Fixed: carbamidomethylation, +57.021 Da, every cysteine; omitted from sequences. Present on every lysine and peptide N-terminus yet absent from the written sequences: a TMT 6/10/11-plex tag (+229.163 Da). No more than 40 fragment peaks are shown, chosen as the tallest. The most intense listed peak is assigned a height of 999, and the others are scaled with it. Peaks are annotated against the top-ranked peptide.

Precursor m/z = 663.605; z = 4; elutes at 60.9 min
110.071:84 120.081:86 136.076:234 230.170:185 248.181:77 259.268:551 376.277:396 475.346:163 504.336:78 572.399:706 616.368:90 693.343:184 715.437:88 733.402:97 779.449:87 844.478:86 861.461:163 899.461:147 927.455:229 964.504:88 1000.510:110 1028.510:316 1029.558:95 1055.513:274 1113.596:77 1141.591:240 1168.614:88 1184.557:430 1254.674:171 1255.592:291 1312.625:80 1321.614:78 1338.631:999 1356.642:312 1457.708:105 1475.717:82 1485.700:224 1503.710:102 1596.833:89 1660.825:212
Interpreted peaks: 376.277: y1, 475.346: y2, 572.399: y3, 693.343: b4, 927.455: b6, 1055.513: b7, 1184.557: b8, 1255.592: b9, 1356.642: b10, 1503.710: b11, 1338.631: b10-H2O, 1485.700: b11-H2O, 899.461: a6, 1475.717: a11, 110.071: immonium H, 120.081: immonium F, 136.076: immonium Y, 230.170: whole tag
Matches:
  YGENPHQEATFYQTALPVK, probability 99%
Chemical formula: C116[13C]8H185N27[15N]2O35; Calculated mass: 2650.3797 Da; Share of listed intensity explained: 63%; Source protein: Bifunctional purine biosynthesis protein PurH (purH, P12048); Precursor neutral mass: 2650.391 Da; Residues whose order the peaks leave open: Y1-N4, P5-H6, Y12-L16

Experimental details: Sampled organism(s): Bacillus subtilis PY79. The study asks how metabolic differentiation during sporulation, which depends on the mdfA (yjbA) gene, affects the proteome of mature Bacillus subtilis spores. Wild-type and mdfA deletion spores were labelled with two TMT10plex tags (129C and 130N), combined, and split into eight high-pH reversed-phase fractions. The protein sample was treated with trypsin for digestion. Mass spectrometer used: Orbitrap Fusion.